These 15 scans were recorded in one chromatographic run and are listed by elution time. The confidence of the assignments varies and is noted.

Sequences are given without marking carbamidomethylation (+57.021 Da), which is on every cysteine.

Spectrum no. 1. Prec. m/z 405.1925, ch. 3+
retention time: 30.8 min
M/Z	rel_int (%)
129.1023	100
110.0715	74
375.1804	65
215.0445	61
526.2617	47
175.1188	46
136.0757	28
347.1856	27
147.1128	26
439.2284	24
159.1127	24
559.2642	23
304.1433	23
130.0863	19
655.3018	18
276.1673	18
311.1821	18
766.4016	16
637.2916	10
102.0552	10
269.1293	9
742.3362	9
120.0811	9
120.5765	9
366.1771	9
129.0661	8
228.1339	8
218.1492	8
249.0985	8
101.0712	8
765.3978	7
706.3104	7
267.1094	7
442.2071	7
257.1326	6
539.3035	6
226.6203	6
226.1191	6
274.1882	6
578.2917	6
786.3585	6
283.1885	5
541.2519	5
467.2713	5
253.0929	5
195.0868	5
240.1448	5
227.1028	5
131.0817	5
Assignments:
175.12 y1 +R
276.17 y2 +T
439.23 y3 +Y
526.26 y4 +S
655.30 y5 +E
742.34 y6 +S
304.14 b2 +RM[Oxidation]
375.18 b3 +A
559.26 b5 +PS
637.29 y5-H2O
240.14 b2-CH4SO
311.18 b3-CH4SO
541.25 b5-H2O
347.19 a3
102.06 immonium E
136.08 immonium Y
Candidates:
- RM[Oxidation]APSESYTR (0.99)

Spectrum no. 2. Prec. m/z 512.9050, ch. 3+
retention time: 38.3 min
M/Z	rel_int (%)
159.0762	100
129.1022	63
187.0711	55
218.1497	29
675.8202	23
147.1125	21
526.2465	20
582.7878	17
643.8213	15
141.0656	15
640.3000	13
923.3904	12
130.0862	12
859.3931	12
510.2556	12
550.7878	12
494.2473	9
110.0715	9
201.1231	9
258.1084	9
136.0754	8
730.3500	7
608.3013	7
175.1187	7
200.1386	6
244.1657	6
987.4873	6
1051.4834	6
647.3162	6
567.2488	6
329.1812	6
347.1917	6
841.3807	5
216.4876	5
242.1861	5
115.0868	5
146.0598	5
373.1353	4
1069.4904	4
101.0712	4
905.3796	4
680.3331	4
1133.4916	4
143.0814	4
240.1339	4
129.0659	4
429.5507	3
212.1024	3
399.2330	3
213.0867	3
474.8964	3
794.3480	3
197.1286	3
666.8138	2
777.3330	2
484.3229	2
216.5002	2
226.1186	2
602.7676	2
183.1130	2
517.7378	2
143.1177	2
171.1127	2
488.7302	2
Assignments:
147.11 y1 +K
218.15 y2 +A
347.19 y3 +E
510.26 y4 +Y
647.32 y5 +H
794.35 y6 +M[Oxidation]
923.39 y7 +E
1051.48 y8 +K
526.25 y8++
582.79 y9++ +I
640.30 y10++ +D
675.82 y11++ +A
187.07 b2 +DA
258.11 b3 +A
373.14 b4 +D
129.10 y1-H2O
130.09 y1-NH3
200.14 y2-H2O
201.12 y2-NH3
329.18 y3-H2O
730.35 y6-CH4SO
859.39 y7-CH4SO
905.38 y7-H2O
987.49 y8-CH4SO
494.25 y8-CH4SO++
517.74 y8-NH3++
550.79 y9-CH4SO++
608.30 y10-CH4SO++
643.82 y11-CH4SO++
666.81 y11-H2O++
159.08 a2
115.09 internal AA-CO
143.08 internal AA
242.19 internal IK
110.07 immonium H
136.08 immonium Y
Candidates:
- DAADIKEM[Oxidation]HYEAK (0.99)

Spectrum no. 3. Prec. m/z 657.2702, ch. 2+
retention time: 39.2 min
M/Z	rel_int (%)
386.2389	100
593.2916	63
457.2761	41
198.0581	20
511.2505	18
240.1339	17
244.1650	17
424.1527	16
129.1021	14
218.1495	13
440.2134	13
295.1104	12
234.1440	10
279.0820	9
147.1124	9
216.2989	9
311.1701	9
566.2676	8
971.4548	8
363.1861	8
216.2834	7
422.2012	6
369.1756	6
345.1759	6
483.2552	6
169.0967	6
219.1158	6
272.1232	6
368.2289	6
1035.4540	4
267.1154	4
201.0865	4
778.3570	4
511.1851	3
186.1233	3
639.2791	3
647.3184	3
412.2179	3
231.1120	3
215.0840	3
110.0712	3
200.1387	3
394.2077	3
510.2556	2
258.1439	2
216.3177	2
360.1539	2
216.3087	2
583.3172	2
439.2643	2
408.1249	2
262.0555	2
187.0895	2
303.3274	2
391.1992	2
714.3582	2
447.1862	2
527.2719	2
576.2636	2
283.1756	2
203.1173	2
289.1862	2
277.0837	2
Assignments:
147.11 y1 +K
244.17 y2 +P
391.20 y3 +M[Oxidation]
647.32 y6 +GQA
778.36 y7 +M
1035.45 y9 +EQ
279.08 b2 +M[Oxidation]M
408.12 b3 +E
129.10 y1-H2O
583.32 y6-CH4SO
714.36 y7-CH4SO
971.45 y9-CH4SO
215.08 b2-CH4SO
Candidates:
- M[Oxidation]MEQMGQAM[Oxidation]PK (0.50)
- MM[Oxidation]EQMGQAM[Oxidation]PK (0.35)

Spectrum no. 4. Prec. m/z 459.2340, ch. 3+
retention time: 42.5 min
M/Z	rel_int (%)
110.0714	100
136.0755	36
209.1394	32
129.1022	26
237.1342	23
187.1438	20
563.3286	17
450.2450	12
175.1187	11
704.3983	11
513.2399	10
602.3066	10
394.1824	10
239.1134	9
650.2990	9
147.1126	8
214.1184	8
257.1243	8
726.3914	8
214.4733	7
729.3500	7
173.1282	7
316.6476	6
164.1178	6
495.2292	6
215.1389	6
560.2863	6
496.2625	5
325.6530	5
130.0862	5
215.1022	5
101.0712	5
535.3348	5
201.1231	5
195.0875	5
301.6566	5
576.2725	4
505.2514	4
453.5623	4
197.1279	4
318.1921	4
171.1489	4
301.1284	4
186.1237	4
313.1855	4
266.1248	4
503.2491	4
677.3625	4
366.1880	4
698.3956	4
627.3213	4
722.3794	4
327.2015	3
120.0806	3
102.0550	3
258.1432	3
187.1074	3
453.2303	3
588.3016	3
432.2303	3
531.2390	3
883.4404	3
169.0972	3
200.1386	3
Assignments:
257.12 y2 +HT
513.24 y5 +GAQ
650.30 y6 +H
325.65 y6++
237.13 b2 +HV
450.25 b4 +VN
563.33 b5 +L
726.39 b6 +Y
432.23 b7++ +H
496.26 b9++ +GA
560.29 b10++ +Q
102.06 y1-H2O
239.11 y2-H2O
495.23 y5-H2O
316.65 y6-H2O++
318.19 b3-H2O
209.14 a2
535.33 a5
698.40 a6
453.23 prec-H2O+++
186.12 internal VN-CO
195.09 internal HG
214.12 internal VN
266.12 internal QH
301.13 internal YH
313.19 internal VVN
327.20 internal VNL
394.18 internal HGAQ
101.07 immonium Q
110.07 immonium H
136.08 immonium Y
453.56 prec-H2O+++ 13C
Candidates:
- HVVNLYHGAQHT (0.99)

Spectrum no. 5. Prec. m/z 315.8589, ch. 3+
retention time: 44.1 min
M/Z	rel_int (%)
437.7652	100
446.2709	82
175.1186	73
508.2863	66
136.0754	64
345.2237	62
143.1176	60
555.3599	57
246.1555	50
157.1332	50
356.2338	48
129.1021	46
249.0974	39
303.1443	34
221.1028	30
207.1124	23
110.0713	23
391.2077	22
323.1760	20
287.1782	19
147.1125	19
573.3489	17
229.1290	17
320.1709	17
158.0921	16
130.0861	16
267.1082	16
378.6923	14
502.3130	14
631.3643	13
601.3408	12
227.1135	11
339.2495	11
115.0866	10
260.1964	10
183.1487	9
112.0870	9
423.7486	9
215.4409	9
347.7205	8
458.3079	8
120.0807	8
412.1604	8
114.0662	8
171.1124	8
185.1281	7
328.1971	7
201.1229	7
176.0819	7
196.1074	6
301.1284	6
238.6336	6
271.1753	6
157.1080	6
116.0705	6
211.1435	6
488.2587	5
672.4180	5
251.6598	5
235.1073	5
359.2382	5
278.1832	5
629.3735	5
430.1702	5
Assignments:
175.12 y1 +R
246.16 y2 +A
345.22 y3 +V
458.31 y4 +I
555.36 y5 +P
278.18 y5++
356.23 y6++ +R
437.77 y7++ +Y
235.11 b2 +AY
391.21 b3 +R
196.11 b3++
488.26 b4 +P
601.34 b5 +I
157.11 y1-H2O
158.09 y1-NH3
229.13 y2-NH3
328.20 y3-NH3
347.72 y6-NH3++
207.11 a2
573.35 a5
143.12 internal VA-CO
171.11 internal VA
183.15 internal PI-CO
211.14 internal PI
320.17 internal YR
112.09 immonium R-NH3
136.08 immonium Y
Candidates:
- AYRPIVAR (0.99)

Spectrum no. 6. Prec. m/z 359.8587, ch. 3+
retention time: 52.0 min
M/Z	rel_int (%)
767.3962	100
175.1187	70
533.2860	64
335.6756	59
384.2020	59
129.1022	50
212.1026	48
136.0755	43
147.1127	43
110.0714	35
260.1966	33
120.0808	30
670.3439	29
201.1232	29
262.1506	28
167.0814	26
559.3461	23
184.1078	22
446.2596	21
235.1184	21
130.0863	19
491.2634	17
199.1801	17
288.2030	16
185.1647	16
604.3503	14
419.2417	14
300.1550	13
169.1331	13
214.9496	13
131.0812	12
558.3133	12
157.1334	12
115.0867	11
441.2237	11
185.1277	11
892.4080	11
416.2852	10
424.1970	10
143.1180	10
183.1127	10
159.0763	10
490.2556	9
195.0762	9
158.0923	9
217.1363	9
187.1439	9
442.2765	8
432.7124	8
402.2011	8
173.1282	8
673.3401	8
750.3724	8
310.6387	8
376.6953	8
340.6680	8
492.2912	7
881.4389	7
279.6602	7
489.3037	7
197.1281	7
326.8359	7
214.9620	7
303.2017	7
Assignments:
175.12 y1 +R
288.20 y2 +I
419.24 y3 +M
533.29 y4 +N
670.34 y5 +H
335.68 y5++
767.40 y6 +P
384.20 y6++
881.44 y7 +N
441.22 y7++
326.84 y8+++ +P
197.13 b2 +VP
158.09 y1-NH3
750.37 y6-NH3
432.71 y7-NH3++
169.13 a2
110.07 immonium H
Candidates:
- VPNPHNMIR (0.99)

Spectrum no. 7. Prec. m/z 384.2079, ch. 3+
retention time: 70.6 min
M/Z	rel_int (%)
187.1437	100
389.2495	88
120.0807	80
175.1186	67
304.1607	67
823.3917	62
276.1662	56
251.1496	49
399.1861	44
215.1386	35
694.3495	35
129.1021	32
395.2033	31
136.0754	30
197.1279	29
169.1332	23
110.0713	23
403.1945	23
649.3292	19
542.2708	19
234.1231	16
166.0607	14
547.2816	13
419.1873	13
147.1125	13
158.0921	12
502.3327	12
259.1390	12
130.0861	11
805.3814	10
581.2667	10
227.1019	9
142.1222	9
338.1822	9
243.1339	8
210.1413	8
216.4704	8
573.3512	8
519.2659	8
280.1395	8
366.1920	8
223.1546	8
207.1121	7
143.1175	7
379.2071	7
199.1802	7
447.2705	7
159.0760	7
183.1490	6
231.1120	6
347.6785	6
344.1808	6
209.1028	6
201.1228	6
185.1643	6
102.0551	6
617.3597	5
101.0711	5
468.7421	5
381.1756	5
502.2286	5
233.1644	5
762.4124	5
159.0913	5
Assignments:
175.12 y1 +R
304.16 y2 +E
419.19 y3 +D
547.28 y4 +K
694.35 y5 +F
347.68 y5++
823.39 y6 +E
468.74 y7++ +I
519.27 y8++ +T
215.14 b2 +IT
158.09 y1-NH3
805.38 y6-H2O
403.19 y6-H2O++
197.13 b2-H2O
187.14 a2
243.13 internal IE
344.18 internal TIE
102.06 immonium E
120.08 immonium F
Candidates:
- ITIEFKDER (0.99)

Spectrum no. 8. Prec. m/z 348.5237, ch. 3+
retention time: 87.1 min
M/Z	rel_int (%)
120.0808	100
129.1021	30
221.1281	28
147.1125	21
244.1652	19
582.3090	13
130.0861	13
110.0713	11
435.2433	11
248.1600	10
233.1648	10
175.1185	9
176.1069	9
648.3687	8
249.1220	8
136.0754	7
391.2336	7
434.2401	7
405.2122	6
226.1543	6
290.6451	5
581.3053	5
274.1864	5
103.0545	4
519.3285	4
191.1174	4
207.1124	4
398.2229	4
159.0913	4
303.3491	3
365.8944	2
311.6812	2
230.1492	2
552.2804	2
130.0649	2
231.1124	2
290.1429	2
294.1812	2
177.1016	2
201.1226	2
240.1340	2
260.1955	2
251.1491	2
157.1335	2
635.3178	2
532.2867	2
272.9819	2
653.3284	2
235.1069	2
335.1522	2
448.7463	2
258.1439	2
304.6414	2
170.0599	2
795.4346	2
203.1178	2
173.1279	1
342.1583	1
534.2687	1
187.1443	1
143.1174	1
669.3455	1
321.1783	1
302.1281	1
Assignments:
147.11 y1 +K
244.17 y2 +P
391.23 y3 +F
519.33 y4 +K
648.37 y5 +E
795.43 y6 +F
398.22 y6++
448.75 y7++ +T
249.12 b2 +FT
653.33 b5 +FEK
129.10 y1-H2O
130.09 y1-NH3
226.15 y2-H2O
231.11 b2-H2O
635.32 b5-H2O
221.13 a2
230.15 internal EK-CO
240.13 internal EK-H2O
258.14 internal EK
405.21 internal FEK
552.28 internal FEKF
120.08 immonium F
Candidates:
- FTFEKFPK (0.99)

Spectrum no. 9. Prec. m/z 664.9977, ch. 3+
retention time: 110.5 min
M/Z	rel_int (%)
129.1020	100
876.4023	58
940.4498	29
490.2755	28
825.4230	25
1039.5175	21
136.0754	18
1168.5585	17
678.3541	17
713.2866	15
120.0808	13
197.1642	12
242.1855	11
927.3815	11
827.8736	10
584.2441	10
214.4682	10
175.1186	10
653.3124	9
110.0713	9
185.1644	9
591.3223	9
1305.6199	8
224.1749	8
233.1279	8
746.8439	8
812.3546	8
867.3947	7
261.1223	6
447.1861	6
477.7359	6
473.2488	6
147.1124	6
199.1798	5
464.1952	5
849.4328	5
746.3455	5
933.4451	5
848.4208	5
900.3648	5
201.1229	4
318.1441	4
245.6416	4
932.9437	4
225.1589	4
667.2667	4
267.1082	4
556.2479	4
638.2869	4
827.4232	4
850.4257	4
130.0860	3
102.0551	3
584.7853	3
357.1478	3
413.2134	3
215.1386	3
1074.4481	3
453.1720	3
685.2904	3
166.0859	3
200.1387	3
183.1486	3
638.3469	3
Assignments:
175.12 y1 +R
490.28 y4 +PFA
245.64 y4++
591.32 y5 +T
678.35 y6 +S
940.45 y8 +DF
1039.52 y9 +V
1305.62 y11 +HE
653.31 y11++
746.35 y13++ +GE
827.87 y14++ +Y
876.40 y15++ +P
932.94 y16++ +L
242.19 b2 +KL
825.42 b7
413.21 b7++
477.74 b8++ +E
1168.56 b10 +VD
584.79 b10++
473.25 y4-NH3
867.39 y15-H2O++
224.17 b2-H2O
225.16 b2-NH3
233.13 internal PY-CO
261.12 internal PY
267.11 internal EH
318.14 internal PYG
447.19 internal PYGE
453.17 internal GEHE
584.24 internal PYGEH
713.29 internal PYGEHE
102.06 immonium E
110.07 immonium H
120.08 immonium F
136.08 immonium Y
746.84 y13++ 13C
933.45 y16++ 13C
Candidates:
- KLPYGEHEVDFSTPFAR (0.99)

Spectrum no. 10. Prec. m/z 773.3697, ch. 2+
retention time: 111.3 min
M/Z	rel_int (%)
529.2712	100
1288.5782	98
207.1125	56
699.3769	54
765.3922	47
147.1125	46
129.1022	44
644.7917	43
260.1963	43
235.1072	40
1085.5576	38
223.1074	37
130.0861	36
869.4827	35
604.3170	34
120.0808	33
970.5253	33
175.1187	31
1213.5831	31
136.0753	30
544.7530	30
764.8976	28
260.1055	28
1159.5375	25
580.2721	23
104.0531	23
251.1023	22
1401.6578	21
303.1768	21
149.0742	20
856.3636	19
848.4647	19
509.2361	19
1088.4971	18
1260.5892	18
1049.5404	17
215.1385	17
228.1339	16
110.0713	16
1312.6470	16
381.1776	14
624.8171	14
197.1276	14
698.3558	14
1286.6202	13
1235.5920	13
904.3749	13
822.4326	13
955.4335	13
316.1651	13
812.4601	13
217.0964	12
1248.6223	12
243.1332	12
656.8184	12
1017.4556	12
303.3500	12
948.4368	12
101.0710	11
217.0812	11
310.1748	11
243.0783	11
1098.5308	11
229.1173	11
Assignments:
147.11 y1 +K
381.18 y3 +M[Oxidation]S
509.24 y4 +Q
822.43 y7 +SLL
1286.62 y11
260.11 b2 +MQ
129.10 y1-H2O
130.09 y1-NH3
243.08 b2-NH3
101.07 immonium Q
104.05 immonium M
120.08 immonium F
Candidates:
- MQESTFSLLQM[Oxidation]SK (0.90)

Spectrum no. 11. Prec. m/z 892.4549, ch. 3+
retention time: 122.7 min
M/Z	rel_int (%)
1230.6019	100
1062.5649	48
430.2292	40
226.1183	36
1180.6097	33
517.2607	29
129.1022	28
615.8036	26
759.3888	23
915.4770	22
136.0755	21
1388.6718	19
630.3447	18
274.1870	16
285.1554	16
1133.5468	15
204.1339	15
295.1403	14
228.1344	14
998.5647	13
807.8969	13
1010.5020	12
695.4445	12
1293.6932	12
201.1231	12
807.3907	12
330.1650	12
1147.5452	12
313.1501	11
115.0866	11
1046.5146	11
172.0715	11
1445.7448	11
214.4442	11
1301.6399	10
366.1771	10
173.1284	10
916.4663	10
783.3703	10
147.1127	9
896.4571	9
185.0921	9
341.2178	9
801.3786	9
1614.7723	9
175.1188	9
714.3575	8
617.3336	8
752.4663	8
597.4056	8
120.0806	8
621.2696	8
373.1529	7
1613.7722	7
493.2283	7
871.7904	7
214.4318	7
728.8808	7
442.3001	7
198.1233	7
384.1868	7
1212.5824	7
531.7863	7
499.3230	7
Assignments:
147.11 y1 +K
204.13 y2 +G
430.23 y4 +PE
517.26 y5 +S
630.34 y6 +L
759.39 y7 +E
915.48 y9 +GV
1046.51 y10 +M
1133.55 y11 +S
1230.60 y12 +P
615.80 y12++
1301.64 y13 +A
1388.67 y14 +S
1613.77 y16 +PQ
807.39 y16++
442.30 b4
499.32 b5 +G
695.44 b7 +PV
752.47 b8 +G
1062.56 b10 +YM[Oxidation]
531.79 b10++
1445.74 b14
129.10 y1-H2O
1212.58 y12-H2O
998.56 b10-CH4SO
173.13 internal TV-CO
185.09 internal PS
198.12 internal PQ-CO
201.12 internal TV
226.12 internal PQ
295.14 internal PQS-H2O
313.15 internal PQS
330.17 internal ELS
373.15 internal M[Oxidation]PQ
384.19 internal PQSA
136.08 immonium Y
807.90 y16++ 13C
1614.77 y16 13C
Candidates:
- KITVGPVGYM[Oxidation]PQSAPSMGVELSPEGK (0.99)

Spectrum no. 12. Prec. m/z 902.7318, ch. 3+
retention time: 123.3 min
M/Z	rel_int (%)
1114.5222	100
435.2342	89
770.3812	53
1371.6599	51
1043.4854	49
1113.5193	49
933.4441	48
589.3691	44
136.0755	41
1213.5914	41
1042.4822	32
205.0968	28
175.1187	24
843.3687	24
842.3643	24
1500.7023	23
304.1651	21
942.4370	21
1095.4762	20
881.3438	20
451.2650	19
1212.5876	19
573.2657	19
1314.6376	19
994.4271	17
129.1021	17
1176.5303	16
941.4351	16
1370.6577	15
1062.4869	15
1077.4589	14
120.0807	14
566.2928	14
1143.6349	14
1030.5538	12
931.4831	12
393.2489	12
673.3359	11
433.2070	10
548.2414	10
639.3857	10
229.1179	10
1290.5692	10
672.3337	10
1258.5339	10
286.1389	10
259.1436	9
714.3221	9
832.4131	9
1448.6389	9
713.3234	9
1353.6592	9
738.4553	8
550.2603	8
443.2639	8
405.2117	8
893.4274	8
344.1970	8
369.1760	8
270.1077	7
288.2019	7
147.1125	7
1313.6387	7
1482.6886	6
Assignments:
175.12 y1 +R
288.20 y2 +L
451.27 y3 +Y
566.29 y4 +D
770.38 y6 +GF
933.44 y7 +Y
1062.49 y8 +E
1176.53 y9 +N
1290.57 y10 +N
1448.64 y12 +GT
881.34 b7
994.43 b8 +I
1095.48 b9 +T
548.24 b9++
1258.53 b10 +Y
1077.46 b9-H2O
120.08 immonium F
136.08 immonium Y
Candidates:
- KAQYDCDITYGTNNEYGFDYLR (0.99)
Probably co-isolated: FGVEGTVATVEYDPYR (2+, m/z 901.93): b2 205.10, b3 304.17, b4 433.21, y3 435.23, y4 550.26, y5 713.32, y6 842.36, y7 941.44, y8 1042.48, y9 1113.52, y10 1212.59, y11 1313.64, y12 1370.66

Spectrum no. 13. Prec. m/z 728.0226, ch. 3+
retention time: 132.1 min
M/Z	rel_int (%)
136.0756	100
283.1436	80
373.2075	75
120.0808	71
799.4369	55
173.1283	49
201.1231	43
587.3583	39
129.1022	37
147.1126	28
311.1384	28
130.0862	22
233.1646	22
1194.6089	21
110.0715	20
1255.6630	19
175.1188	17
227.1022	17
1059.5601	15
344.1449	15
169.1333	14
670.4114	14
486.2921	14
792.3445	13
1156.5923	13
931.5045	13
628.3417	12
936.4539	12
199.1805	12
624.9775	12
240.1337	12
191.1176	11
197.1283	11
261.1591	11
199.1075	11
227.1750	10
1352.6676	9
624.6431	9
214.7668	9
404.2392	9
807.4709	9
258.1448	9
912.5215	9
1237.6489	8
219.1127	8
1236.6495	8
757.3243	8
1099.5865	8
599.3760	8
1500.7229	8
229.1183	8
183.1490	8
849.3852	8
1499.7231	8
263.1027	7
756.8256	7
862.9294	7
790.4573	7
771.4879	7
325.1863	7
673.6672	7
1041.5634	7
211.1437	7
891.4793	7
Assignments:
147.11 y1 +K
373.21 y3 +PE
486.29 y4 +L
599.38 y5 +L
670.41 y6 +A
807.47 y7 +H
404.24 y7++
1237.65 y11
862.93 y15++
936.45 y16++ +F
624.64 y16+++
673.67 y17+++ +F
311.14 b2 +YF
756.83 b12++
792.34 b13++ +A
129.10 y1-H2O
130.09 y1-NH3
258.14 y2-H2O
283.14 a2
183.15 internal LP-CO
199.11 internal PE-CO
199.18 internal LL-CO
211.14 internal LP
227.10 internal PE
227.18 internal LL
263.10 internal FD
110.07 immonium H
120.08 immonium F
136.08 immonium Y
624.98 y16+++ 13C
757.32 b12++ 13C
Candidates:
- YFFDEKDMGIEHALLPEK (0.99)

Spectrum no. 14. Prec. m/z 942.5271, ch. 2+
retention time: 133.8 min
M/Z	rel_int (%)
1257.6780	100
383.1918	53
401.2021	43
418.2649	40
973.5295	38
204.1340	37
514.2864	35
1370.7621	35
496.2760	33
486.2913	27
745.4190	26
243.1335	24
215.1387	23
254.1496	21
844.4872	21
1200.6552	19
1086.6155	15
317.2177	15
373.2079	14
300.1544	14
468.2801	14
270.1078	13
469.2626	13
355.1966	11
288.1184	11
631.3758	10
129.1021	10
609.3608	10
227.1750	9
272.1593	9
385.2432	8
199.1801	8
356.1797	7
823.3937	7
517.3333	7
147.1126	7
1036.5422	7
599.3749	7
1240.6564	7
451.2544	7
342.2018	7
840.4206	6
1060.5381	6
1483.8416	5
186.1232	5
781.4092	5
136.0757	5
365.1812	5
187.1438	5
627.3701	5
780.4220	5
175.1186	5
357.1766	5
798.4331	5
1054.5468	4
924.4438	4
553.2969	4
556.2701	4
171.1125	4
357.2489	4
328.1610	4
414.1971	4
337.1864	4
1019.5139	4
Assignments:
147.11 y1 +K
204.13 y2 +G
317.22 y3 +I
418.26 y4 +T
517.33 y5 +V
631.38 y6 +N
745.42 y7 +N
844.49 y8 +V
973.53 y9 +E
1086.62 y10 +I
1200.66 y11 +N
1257.68 y12 +G
1370.76 y13 +I
1483.84 y14 +L
243.13 b2 +IE
300.15 b3 +G
401.20 b4 +T
514.29 b5 +L
627.37 b6 +I
798.43 b8 +GN
129.10 y1-H2O
186.12 y2-H2O
1240.66 y12-NH3
383.19 b4-H2O
496.28 b5-H2O
609.36 b6-H2O
780.42 b8-H2O
781.41 b8-NH3
215.14 a2
272.16 a3
373.21 a4
486.29 a5
599.37 a6
171.11 internal IG
199.18 internal LI-CO
227.18 internal LI
270.11 internal EGT-H2O
288.12 internal EGT
328.16 internal VNN
342.20 internal IEV
357.18 internal NIE
385.24 internal GTLI
414.20 internal GNIE
Candidates:
- IEGTLIGNIEVNNVTIGK (0.98)

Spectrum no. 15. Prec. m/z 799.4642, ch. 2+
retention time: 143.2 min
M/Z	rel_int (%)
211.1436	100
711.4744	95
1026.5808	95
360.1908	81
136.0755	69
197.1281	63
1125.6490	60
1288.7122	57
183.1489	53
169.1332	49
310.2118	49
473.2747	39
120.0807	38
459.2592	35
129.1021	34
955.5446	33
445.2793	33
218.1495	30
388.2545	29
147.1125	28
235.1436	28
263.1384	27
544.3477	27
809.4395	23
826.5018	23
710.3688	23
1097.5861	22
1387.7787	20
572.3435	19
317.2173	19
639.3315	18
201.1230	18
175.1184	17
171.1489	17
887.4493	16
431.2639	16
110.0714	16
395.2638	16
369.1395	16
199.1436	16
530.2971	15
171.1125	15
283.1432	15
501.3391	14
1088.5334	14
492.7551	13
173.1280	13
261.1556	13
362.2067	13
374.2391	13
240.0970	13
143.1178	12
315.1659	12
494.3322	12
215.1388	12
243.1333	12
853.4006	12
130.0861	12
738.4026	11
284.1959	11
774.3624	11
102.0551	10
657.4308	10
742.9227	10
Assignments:
147.11 y1 +K
218.15 y2 +A
317.22 y3 +V
388.25 y4 +A
501.34 y5 +L
711.47 y7 +PL
826.50 y8 +D
955.54 y9 +E
1026.58 y10 +A
1125.65 y11 +V
1288.71 y12 +Y
1387.78 y13 +V
742.92 y14++ +P
211.14 b2 +LP
310.21 b3 +V
473.27 b4 +Y
572.34 b5 +V
887.45 b8 +AED
1097.59 b10 +PL
129.10 y1-H2O
130.09 y1-NH3
201.12 y2-NH3
183.15 a2
445.28 a4
544.35 a5
143.12 internal VA-CO
169.13 internal PV-CO
171.11 internal VA
197.13 internal PV
235.14 internal VY-CO
263.14 internal VY
284.20 internal LAV
360.19 internal PVY
362.21 internal VYV
395.26 internal PLLA
459.26 internal PVYV
494.33 internal PLLAV
530.30 internal PVYVA
102.06 immonium E
136.08 immonium Y
Candidates:
- LPVYVAEDPLLAVAK (0.99)

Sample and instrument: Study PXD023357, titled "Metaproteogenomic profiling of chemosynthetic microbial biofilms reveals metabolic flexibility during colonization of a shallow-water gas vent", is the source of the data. Metaproteogenomic study of filamentous chemosynthetic microbial biofilms at a shallow-water CO2/H2S gas vent, comparing a young biofilm (grown 4 days on glass slides) with an established filament community on rocks. One sample of each stage was analysed by label-free metaproteomics, with metagenomes used for protein identification. Sample conditions: organism: microbial mat metagenome (Epsilon- and Gammaproteobacteria); material: filamentous microbial biofilm; setting: shallow-water marine gas vent, about 3 m depth; extract: total protein, Laemmli buffer and urea, in-gel trypsin digest; method: label-free nanoLC-MS/MS, C18, Q Exactive HF, data-dependent acquisition. Cleavage enzyme: trypsin.